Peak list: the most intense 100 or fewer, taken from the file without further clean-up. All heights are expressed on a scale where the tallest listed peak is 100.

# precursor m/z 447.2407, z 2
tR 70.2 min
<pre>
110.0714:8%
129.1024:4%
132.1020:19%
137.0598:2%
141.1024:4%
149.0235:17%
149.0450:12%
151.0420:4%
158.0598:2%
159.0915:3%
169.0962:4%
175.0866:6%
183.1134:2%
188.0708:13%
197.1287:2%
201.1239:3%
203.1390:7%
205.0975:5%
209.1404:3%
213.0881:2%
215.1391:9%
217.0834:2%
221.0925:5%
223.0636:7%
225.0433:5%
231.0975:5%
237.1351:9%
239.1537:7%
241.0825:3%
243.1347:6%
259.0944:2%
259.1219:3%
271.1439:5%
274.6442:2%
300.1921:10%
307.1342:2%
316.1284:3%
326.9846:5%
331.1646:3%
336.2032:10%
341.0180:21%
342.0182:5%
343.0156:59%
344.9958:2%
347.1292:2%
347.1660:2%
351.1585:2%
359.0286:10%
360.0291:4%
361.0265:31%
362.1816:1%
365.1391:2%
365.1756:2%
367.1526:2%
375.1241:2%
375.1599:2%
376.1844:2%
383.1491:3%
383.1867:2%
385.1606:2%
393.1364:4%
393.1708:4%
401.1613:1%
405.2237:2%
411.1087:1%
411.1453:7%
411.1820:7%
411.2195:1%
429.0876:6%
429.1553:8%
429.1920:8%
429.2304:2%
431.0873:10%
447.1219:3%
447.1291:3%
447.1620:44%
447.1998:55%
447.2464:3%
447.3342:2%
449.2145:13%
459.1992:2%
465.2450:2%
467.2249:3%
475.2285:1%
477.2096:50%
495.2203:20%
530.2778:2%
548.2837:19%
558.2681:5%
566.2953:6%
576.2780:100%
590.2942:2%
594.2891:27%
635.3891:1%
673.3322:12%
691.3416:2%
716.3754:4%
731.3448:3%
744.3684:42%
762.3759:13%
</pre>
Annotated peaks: 132.1020 (y1) | 203.1390 (y2) | 300.1921 (y3) | 635.3891 (y6) | 259.0944 (b2) | 495.2203 (b4) | 594.2891 (b5) | 691.3416 (b6) | 762.3759 (b7) | 241.0825 (b2-H2O) | 477.2096 (b4-H2O) | 576.2780 (b5-H2O) | 673.3322 (b6-H2O) | 744.3684 (b7-H2O) | 231.0975 (a2) | 467.2249 (a4) | 566.2953 (a5) | 141.1024 (int(PA-CO)) | 169.0962 (int(PA)) | 197.1287 (int(VP)) | 209.1404 (int(VH-CO)) | 237.1351 (int(VH)) | 336.2032 (int(VHV)) | 405.2237 (int(HVPA)) | 465.2450 (int(EVHV)) | 110.0714 (imm(H))
Potential peptides: {"EEVHVPAL": 0.99}
Modified residues: none
Molecular formula: C40H64N10O13
Monoisotopic mass: 892.4654 Da
Mass error: +1.6 ppm
Bond coverage: 5 of 7
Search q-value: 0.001
Source protein: U5 small nuclear ribonucleoprotein 200 kDa helicase (SNRNP200, O75643)
Protein positions: 443-450
Measured neutral mass: 892.467 Da

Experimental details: Sampled organism(s): Homo sapiens. Sample conditions: material: primary tumor tissue (large intestine); clinical group: colorectal adenocarcinoma; extract: HLA class I peptides (W6/32 immunoprecipitation). No protease digestion was performed before the peptides were measured. Instrument of acquisition: Orbitrap Ascend.